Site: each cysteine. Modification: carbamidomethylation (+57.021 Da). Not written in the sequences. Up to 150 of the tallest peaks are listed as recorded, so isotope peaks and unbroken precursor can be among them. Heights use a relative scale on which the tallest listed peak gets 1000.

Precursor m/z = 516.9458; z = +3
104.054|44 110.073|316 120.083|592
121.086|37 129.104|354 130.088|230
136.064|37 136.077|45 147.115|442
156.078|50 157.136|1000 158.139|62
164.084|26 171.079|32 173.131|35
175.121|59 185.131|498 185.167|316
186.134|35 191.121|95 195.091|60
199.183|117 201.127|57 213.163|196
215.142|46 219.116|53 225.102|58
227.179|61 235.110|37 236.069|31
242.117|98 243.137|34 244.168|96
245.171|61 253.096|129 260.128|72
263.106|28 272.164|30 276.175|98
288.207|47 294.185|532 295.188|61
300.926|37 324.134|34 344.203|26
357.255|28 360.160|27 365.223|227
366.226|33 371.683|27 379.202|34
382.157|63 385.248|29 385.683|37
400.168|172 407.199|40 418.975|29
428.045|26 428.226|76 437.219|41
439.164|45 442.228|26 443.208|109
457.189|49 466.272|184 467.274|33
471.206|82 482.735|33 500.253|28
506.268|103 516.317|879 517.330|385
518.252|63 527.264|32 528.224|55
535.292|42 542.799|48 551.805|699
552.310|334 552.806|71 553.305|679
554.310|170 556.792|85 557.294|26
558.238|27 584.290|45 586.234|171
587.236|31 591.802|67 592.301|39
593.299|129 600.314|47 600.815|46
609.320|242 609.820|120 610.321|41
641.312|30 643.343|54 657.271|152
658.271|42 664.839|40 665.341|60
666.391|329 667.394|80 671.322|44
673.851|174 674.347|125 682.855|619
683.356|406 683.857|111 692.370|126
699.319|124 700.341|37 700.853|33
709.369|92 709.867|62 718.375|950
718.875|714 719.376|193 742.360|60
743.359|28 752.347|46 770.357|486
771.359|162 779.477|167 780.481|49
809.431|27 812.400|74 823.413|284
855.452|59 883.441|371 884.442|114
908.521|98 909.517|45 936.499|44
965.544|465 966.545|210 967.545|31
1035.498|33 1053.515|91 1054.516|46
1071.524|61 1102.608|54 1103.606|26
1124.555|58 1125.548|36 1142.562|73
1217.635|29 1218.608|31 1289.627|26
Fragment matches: [(147.115, "y1"), (294.185, "y2"), (365.223, "y3"), (466.272, "y4"), (553.305, "y5"), (666.391, "y6"), (779.477, "y7"), (908.521, "y8"), (965.544, "y9"), (1102.608, "y10"), (551.805, "y10²⁺"), (1217.635, "y11"), (609.320, "y11²⁺"), (682.855, "y12²⁺"), (718.375, "y13²⁺"), (185.131, "b2"), (584.290, "b5"), (641.312, "b6"), (770.357, "b7"), (385.683, "b7²⁺"), (883.441, "b8"), (442.228, "b8²⁺"), (129.104, "y1-H2O"), (130.088, "y1-NH3"), (276.175, "y2-H2O"), (535.292, "y5-H2O"), (542.799, "y10-H2O²⁺"), (600.314, "y11-H2O²⁺"), (673.851, "y12-H2O²⁺"), (709.369, "y13-H2O²⁺"), (752.347, "b7-H2O"), (157.136, "a2"), (742.360, "a7"), (855.452, "a8"), (173.131, "int IS-CO"), (191.121, "int AF-CO"), (195.091, "int HG"), (199.183, "int II-CO"), (201.127, "int IS"), (215.142, "int EI-CO"), (219.116, "int AF"), (225.102, "int DH-CO"), (227.179, "int II"), (235.110, "int FD-CO"), (242.117, "int STA-H2O"), (243.137, "int EI"), (253.096, "int DH"), (260.128, "int STA"), (263.106, "int FD"), (324.134, "int HGE"), (400.168, "int FDH"), (407.199, "int STAF"), (437.219, "int HGEI"), (439.164, "int DHGE"), (457.189, "int FDHG"), (471.206, "int AFDH"), (110.073, "imm. H"), (120.083, "imm. F"), (121.086, "imm. F M+1"), (158.139, "a2 M+1"), (186.134, "b2 M+1"), (295.188, "y2 M+1"), (366.226, "y3 M+1"), (467.274, "y4 M+1"), (552.310, "y10²⁺ M+1"), (554.310, "y5 M+1"), (600.815, "y11-H2O²⁺ M+1"), (609.820, "y11²⁺ M+1"), (610.321, "y11²⁺ M+2"), (667.394, "y6 M+1"), (674.347, "y12-H2O²⁺ M+1"), (683.356, "y12²⁺ M+1"), (683.857, "y12²⁺ M+2"), (709.867, "y13-H2O²⁺ M+1"), (718.875, "y13²⁺ M+1"), (719.376, "y13²⁺ M+2"), (743.359, "a7 M+1"), (771.359, "b7 M+1"), (780.481, "y7 M+1"), (884.442, "b8 M+1"), (909.517, "y8 M+1"), (966.545, "y9 M+1"), (967.545, "y9 M+2"), (1103.606, "y10 M+1")]
Suggested sequence: LAFDHGEIISTAFK
Assignment confidence: confident
Theoretical neutral mass: 1547.7984 Da; Explained intensity: 74%; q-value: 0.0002; Protein's organism: Carnobacterium maltaromaticum; Neutral mass: 1547.816 Da; Order not fixed by the main ion series: none

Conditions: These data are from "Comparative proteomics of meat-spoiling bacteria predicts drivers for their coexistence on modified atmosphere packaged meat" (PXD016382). The sample: material: bacterial cells; medium: meat simulation medium; time: exponential growth phase. Digestion enzyme: trypsin. The measurements used Q Exactive HF-X as the mass spectrometer and HCD for fragmentation.